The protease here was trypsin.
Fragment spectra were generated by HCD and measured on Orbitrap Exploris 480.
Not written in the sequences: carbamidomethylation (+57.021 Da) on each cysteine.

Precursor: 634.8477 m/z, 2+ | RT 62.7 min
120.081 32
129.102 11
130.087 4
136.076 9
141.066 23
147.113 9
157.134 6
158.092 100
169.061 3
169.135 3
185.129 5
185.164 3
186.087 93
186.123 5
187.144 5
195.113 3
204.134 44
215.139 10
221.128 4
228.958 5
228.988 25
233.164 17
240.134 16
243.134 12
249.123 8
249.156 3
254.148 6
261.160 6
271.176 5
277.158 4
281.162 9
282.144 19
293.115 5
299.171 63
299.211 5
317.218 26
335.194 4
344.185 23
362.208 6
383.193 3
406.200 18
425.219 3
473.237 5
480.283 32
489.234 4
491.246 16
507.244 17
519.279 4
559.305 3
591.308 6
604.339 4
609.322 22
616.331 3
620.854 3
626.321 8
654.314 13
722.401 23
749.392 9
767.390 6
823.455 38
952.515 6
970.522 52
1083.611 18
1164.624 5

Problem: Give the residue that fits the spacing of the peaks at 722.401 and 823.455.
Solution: Measured gap 101.054 versus residue mass 101.048: a match to threonine (T).

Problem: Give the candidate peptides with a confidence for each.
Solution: NALFTLEYIGK
Estimated confidence: 99%

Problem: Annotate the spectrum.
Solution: Imm-F (120.081) | y1-H2O (129.102) | y1-NH3 (130.087) | Imm-Y (136.076) | y1 (147.113) | int. AL-CO (157.134) | a2 (158.092) | b2-NH3 (169.061) | int. AL (185.129) | b2 (186.087) | y2-H2O (186.123) | int. TL-CO (187.144) | y2 (204.134) | int. TL (215.139) | int. FT-CO (221.128) | int. LF-CO (233.164) | int. LE (243.134) | int. FT (249.123) | int. LF (261.160) | a3 (271.176) | b3-H2O (281.162) | b3-NH3 (282.144) | int. EY (293.115) | b3 (299.171) | y3 (317.218) | int. LFT (362.208) | int. LEY (406.200) | y4 (480.283) | int. FTLE (491.246) | int. TLEY (507.244) | int. LEYI (519.279) | y5-H2O (591.308) | y5 (609.322) | y6 (722.401) | y7 (823.455) | y8-H2O (952.515) | y8 (970.522) | y9 (1083.611)

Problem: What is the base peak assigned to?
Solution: m/z 158.092: a2, the first 2 residues (NA), charge 1+, minus CO.